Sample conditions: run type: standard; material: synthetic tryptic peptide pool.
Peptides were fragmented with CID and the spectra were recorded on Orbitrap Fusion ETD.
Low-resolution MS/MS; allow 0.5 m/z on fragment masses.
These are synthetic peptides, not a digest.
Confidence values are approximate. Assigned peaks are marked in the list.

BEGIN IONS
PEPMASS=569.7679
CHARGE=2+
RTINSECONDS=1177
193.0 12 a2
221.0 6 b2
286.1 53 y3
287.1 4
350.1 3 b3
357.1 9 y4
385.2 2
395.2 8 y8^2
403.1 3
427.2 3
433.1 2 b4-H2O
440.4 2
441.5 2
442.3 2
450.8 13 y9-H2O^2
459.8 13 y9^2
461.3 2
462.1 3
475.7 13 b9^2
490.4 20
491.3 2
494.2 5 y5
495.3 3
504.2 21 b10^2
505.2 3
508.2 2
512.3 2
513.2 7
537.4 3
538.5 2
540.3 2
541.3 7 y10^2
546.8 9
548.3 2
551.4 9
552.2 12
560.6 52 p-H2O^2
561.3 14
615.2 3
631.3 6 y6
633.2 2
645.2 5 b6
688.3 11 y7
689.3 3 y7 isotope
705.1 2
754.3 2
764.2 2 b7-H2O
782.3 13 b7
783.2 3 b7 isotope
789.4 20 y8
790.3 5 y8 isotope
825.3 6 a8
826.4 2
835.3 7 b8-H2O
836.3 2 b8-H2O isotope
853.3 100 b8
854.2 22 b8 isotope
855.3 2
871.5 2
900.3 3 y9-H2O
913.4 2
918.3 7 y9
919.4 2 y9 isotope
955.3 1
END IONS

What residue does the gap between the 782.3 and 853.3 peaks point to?
With a residue mass of 71.0, alanine (A) matches the gap of 71.0.

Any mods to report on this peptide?
No, there is none to report.

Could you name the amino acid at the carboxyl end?
Leucine or isoleucine, L/I.

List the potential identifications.
GYETGHHAPGL 99%

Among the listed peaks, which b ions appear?
b2, b3, b6, b7, b8, b9 and b10.

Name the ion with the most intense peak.
The signal at m/z 853.3 is annotated b8: the first 8 residues (GYETGHHA), charge 1+.

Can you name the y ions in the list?
y3, y4, y5, y6, y7, y8, y9 and y10.